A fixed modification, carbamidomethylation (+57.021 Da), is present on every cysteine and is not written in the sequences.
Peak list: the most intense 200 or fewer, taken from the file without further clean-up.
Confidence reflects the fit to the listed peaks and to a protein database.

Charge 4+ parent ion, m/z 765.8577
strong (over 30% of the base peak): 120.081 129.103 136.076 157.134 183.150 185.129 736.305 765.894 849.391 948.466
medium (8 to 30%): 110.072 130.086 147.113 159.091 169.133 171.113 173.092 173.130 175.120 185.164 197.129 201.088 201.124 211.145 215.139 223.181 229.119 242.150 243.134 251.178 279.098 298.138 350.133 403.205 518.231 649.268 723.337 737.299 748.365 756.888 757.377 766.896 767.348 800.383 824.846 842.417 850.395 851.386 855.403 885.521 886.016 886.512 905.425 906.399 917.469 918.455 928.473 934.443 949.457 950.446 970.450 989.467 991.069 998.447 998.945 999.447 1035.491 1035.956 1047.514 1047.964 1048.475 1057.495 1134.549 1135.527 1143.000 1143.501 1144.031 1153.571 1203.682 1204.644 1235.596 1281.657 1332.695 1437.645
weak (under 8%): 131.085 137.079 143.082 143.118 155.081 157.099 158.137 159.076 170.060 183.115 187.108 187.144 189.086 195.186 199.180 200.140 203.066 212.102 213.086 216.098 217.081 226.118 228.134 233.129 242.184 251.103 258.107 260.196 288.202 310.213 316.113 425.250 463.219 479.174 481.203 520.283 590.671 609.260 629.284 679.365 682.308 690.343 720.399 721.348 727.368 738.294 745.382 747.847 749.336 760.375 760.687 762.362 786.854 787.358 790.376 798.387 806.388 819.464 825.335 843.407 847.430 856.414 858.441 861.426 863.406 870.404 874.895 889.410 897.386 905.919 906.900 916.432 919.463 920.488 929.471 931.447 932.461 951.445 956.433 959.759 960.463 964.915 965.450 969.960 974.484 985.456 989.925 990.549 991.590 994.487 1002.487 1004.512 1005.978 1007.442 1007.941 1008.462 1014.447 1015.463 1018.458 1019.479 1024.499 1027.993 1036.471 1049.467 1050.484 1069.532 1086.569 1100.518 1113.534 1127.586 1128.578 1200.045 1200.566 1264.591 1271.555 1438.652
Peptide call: ALYDAELSQMQTHISDTSVVLSMDNNR + a sodium ion in place of a proton (+21.982 Da) (site open) [strong]
Observed mass: 3059.402 Da
Fragment annotation: 110.072 is imm(H), 136.076 is imm(Y), 137.079 is imm(Y) isotope, 157.134 is a2, 158.137 is a2 isotope, 175.120 is y1, 185.129 is b2, 251.103 is y4-NH3++, 316.113 is internal DAE, 350.133 is internal YDA, 403.205 is y3, 463.219 is b4, 518.231 is y4, 649.268 is y5, 736.305 is y6, 762.362 is y20+++, 786.854 is y14++, 787.358 is y14++ isotope, 849.391 is y7, 850.395 is y7 isotope, 855.403 is y15++, 863.406 is b8, 931.447 is y8-NH3, 948.466 is y8, 969.960 is y17++, 998.447 is b18-H2O++, 998.945 is b18-H2O++ isotope, 999.447 is b18-H2O++ 2nd isotope, 1007.442 is b18++, 1007.941 is b18++ isotope, 1035.491 is y18++, 1047.514 is y9, 1047.964 is b19-H2O++, 1048.475 is b19-H2O++ isotope, 1134.549 is y10, 1143.000 is y20++, 1143.501 is y20++ isotope, 1235.596 is y11

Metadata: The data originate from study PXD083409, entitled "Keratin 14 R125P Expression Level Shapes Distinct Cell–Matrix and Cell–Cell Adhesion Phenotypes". The sample analysed here came from Homo sapiens. Recorded for this sample: material: integrin adhesion complexes from keratinocytes; time: 72 h culture; extract: DTBP-crosslinked integrin adhesion complex isolation, in-gel trypsin digestion. Digested with trypsin. MS used: Q Exactive HF.